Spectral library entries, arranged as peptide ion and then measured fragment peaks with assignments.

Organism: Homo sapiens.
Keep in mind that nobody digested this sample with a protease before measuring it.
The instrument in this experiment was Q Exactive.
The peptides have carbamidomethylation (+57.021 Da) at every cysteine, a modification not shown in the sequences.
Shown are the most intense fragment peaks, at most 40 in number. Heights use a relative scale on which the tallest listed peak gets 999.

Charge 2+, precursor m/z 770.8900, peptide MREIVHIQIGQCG
101.071 33 immonium Q
110.072 89 immonium H
120.081 87
129.102 74
132.987 43
133.043 40 immonium C(cam)
155.082 68
166.061 33
178.053 35
183.149 90
210.024 30
236.069 186 y2
251.151 97 HI internal
274.091 33
286.176 34
346.117 50 y3-H2O
383.704 107 b6²⁺
404.124 28 y4-NH3
440.247 44 b7²⁺
534.234 36 y5
561.319 32
589.330 27 b10²⁺
629.338 160 b5
681.337 38
762.382 33 precursor-NH3²⁺
766.398 167 b6
767.376 40
805.386 32
828.736 38
847.727 49
848.078 48
879.478 162 b7
912.429 57 y8
926.770 52
979.490 40
1007.539 621 b8
1155.537 44
1274.100 49
1305.706 173 b11
1540.776 999 precursor
Confidence in the match: 99%